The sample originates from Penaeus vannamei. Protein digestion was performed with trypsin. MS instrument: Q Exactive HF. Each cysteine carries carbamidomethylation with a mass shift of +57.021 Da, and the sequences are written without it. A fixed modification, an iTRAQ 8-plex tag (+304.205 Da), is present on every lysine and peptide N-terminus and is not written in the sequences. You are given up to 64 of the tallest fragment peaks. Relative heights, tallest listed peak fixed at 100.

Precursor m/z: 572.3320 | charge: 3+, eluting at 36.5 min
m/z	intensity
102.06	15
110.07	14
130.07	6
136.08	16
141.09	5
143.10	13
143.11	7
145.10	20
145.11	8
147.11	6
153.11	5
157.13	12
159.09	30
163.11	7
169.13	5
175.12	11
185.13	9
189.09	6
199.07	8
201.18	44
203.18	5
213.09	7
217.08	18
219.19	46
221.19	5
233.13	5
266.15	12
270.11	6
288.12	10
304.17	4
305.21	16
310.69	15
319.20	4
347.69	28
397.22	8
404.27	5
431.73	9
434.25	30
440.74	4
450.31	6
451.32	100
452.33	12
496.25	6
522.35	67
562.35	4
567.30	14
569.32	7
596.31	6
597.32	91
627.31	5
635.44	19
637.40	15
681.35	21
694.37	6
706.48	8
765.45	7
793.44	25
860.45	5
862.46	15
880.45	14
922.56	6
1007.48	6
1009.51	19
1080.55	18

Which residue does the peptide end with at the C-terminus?
Residue: lysine (K).

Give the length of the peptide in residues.
Peptide length = 10 residues.

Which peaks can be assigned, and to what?
m/z 451.32: y1
m/z 522.35: y2
m/z 635.44: y3
m/z 706.48: y4
m/z 922.56: y6
m/z 434.25: b1
m/z 597.32: b2
m/z 694.37: b3
m/z 793.44: b4
m/z 880.45: b5
m/z 1009.51: b6
m/z 1080.55: b7
m/z 862.46: b5-H2O
m/z 569.32: a2
m/z 765.45: a4
m/z 157.13: int. AL-CO
m/z 185.13: int. AL
m/z 189.09: int. SE-CO
m/z 199.07: int. SE-H2O
m/z 217.08: int. SE
m/z 270.11: int. SEA-H2O
m/z 288.12: int. SEA
m/z 102.06: E immonium
m/z 136.08: Y immonium
m/z 305.21: whole tag

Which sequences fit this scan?
EYPVSEALAK
Match confidence: 99%